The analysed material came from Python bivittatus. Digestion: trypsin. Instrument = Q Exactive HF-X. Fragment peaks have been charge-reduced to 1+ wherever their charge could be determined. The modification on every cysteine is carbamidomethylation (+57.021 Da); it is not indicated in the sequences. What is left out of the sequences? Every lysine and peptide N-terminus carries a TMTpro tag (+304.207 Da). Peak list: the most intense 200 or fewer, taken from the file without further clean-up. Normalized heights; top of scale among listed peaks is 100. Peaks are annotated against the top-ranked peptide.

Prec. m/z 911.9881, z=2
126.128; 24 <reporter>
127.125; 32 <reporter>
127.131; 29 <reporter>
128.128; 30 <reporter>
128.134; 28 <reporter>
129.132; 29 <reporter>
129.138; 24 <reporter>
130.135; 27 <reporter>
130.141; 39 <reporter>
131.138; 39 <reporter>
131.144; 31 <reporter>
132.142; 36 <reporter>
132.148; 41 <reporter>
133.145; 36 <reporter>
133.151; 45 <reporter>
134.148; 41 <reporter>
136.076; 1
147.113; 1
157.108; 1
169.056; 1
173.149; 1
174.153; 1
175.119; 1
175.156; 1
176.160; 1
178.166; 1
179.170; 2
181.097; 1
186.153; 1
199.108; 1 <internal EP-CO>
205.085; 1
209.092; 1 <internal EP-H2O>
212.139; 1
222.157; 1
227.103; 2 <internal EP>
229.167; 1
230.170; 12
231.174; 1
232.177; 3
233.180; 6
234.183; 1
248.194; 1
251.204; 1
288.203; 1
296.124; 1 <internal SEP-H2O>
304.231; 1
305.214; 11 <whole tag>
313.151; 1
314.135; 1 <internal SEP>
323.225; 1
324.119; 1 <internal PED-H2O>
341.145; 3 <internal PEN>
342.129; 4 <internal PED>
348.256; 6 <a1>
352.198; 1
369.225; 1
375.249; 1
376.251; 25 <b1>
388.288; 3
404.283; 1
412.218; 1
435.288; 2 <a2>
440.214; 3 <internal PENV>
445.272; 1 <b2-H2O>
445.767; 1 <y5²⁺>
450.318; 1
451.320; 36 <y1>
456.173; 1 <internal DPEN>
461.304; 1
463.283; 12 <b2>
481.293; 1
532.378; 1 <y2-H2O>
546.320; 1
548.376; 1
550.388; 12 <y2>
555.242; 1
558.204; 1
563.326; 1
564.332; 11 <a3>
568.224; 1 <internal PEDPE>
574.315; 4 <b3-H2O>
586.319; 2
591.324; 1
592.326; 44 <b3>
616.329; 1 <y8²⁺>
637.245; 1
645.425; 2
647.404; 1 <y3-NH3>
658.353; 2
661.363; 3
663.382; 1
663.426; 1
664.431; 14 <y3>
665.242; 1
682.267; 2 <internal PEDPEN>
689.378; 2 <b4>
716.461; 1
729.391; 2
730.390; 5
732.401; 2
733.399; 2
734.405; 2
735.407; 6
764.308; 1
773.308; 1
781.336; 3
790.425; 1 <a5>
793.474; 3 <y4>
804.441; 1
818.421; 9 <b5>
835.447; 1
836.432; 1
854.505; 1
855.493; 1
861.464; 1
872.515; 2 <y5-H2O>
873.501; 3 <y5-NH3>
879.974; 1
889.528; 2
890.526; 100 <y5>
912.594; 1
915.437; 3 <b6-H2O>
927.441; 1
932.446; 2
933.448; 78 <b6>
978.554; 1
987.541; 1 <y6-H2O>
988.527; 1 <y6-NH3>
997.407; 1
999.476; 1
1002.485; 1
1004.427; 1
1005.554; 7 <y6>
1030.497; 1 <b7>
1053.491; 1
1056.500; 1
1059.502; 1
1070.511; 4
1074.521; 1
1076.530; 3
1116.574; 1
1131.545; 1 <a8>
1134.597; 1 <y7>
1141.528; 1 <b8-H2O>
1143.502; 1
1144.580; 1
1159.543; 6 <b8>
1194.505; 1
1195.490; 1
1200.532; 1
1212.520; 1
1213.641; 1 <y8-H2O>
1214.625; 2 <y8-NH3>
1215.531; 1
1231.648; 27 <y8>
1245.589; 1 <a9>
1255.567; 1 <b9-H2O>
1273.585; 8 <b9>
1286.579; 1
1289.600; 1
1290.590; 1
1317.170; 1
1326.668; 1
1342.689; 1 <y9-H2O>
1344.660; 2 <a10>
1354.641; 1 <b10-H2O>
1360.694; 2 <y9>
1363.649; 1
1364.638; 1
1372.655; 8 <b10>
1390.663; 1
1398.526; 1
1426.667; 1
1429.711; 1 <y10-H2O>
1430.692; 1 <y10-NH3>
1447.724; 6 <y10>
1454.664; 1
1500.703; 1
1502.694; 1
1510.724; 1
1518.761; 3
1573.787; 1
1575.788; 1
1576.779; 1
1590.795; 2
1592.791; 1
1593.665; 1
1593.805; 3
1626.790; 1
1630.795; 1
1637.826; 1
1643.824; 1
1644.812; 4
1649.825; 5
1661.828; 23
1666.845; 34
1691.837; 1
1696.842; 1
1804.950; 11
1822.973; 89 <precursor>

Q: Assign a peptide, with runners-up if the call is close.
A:
* ASEPEDPENVK (confidence 99%)

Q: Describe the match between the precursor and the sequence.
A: Calculation gives m/z 911.9876, hence an error of +0.6 ppm.